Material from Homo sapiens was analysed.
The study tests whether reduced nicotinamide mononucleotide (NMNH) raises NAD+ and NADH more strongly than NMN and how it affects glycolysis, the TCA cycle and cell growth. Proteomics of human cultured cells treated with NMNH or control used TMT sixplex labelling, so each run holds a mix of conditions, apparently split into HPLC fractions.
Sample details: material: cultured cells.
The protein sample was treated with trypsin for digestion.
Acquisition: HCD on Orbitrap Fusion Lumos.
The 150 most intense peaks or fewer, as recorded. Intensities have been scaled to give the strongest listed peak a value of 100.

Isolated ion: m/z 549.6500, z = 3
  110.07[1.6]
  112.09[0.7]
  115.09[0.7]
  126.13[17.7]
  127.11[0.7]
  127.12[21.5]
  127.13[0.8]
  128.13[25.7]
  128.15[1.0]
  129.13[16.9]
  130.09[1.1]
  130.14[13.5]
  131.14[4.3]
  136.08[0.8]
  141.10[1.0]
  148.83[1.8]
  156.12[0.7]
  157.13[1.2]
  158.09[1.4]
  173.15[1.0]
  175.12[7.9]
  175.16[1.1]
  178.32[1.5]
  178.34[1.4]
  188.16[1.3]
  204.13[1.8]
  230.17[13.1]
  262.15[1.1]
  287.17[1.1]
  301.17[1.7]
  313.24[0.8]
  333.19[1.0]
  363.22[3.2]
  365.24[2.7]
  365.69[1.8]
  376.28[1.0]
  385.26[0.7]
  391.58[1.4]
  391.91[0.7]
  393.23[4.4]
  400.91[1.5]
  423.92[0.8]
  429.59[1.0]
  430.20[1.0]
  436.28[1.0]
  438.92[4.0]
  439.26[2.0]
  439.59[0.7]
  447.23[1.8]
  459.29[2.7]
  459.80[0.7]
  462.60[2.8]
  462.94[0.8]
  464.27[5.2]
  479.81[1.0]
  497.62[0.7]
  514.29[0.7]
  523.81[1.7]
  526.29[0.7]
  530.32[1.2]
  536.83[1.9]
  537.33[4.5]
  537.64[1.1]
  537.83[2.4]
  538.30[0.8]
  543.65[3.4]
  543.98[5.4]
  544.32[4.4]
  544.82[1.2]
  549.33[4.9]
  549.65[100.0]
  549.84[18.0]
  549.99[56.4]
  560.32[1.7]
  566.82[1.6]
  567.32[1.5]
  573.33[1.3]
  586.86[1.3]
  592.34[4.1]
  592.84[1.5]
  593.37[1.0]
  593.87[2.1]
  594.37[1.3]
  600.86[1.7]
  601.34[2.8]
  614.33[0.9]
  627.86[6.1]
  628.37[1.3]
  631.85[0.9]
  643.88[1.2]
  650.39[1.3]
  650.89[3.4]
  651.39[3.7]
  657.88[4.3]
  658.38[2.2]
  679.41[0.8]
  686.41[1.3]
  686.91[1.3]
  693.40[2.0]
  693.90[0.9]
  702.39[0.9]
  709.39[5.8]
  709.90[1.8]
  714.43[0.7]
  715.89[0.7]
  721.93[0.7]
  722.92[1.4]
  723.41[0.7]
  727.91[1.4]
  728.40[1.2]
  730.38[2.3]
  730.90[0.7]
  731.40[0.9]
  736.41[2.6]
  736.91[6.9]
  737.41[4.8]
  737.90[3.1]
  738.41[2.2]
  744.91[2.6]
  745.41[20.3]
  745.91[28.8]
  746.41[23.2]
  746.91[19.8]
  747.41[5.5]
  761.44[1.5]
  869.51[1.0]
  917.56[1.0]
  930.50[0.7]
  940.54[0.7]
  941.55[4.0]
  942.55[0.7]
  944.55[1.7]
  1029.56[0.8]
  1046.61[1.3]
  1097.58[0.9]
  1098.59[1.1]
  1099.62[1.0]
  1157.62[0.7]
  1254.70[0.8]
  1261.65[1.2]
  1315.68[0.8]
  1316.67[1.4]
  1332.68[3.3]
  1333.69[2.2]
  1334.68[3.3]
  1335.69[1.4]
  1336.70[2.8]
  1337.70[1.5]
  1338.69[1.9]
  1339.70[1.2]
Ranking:
1) (+229.16)-YAHEK(+229.16)LNASR (confident)
Mods: a TMT 6/10/11-plex tag on the N-terminus and a TMT 6/10/11-plex tag on K5; Formula: C67[13C]8H121N19[15N]2O20; Theoretical neutral mass: 1645.9306 Da; Share of listed intensity explained: 59%; Cleavages seen: 9 of 9; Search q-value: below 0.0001; Protein match: Alanine--tRNA ligase, cytoplasmic (AARS1, P49588); Residues: 334-343; Measured neutral mass: 1645.928 Da
Identified fragments:
110.07,Imm-H
112.09,Imm-R-NH3
126.13,tag reporter
127.12,tag reporter
127.13,tag reporter
128.13,tag reporter
129.13,tag reporter
130.14,tag reporter
131.14,tag reporter
136.08,Imm-Y
158.09,y1-NH3
175.12,y1
230.17,tag ion
262.15,y2
301.17,b3²⁺
333.19,y3
365.24,a1
365.69,b4²⁺
393.23,b1
430.20,y4-NH3
436.28,a2
447.23,y4
459.29,y6²⁺
459.80,y6²⁺ M+1
464.27,b2
523.81,y7²⁺
543.65,precursor-H2O³⁺
543.98,precursor-NH3³⁺
544.32,precursor-NH3³⁺ M+1
549.65,precursor³⁺
549.99,precursor³⁺ M+1
560.32,y5
573.33,a3
592.34,y8²⁺
592.84,y8²⁺ M+1
600.86,b6²⁺
601.34,b3
627.86,y9²⁺
628.37,y9²⁺ M+1
657.88,b7²⁺
658.38,b7²⁺ M+1
693.40,b8²⁺
693.90,b8²⁺ M+1
727.91,b9-H2O²⁺
728.40,b9-H2O²⁺ M+1
730.38,b4
736.91,b9²⁺
737.41,b9²⁺ M+1
917.56,y6
1046.61,y7
1254.70,y9